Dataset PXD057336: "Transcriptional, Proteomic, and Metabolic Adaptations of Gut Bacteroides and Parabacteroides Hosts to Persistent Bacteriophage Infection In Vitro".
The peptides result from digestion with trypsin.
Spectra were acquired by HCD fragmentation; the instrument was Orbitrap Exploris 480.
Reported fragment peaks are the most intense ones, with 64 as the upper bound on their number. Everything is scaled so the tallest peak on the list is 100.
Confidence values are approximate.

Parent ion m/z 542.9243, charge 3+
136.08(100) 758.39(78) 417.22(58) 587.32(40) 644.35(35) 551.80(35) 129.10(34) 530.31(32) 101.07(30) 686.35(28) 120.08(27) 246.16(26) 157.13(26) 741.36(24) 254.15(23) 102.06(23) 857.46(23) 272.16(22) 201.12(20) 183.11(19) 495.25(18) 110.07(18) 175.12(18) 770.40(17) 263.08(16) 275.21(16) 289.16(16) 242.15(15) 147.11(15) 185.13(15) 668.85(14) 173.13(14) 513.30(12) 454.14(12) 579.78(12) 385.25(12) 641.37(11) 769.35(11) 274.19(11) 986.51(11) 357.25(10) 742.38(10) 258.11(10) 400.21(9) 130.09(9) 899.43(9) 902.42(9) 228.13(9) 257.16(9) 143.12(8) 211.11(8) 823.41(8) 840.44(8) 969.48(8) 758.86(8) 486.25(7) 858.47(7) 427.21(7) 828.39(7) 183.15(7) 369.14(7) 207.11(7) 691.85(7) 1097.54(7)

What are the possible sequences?
C(pyrocam)FYALEQDRADKK [0.90]

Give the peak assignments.
101.07 immonium Q | 102.06 immonium E | 120.08 immonium F | 129.10 y(1)-H2O | 130.09 y(1)-NH3 | 136.08 immonium Y | 147.11 y(1) | 263.08 a(2) | 275.21 y(2) | 454.14 b(3) | 486.25 y(8)-H2O++ | 495.25 y(8)++ | 551.80 y(9)++ | 587.32 y(10)++ | 668.85 y(11)++ | 742.38 y(12)++

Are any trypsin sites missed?
missed=2; after R9 and K12.

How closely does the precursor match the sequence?
The expected m/z is 542.9242, making the error +0.2 ppm.

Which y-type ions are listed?
y1, y2, y8, y9, y10, y11 and y12.

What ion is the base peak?
Peak m/z 136.08 -> immonium Y: the immonium ion of tyrosine.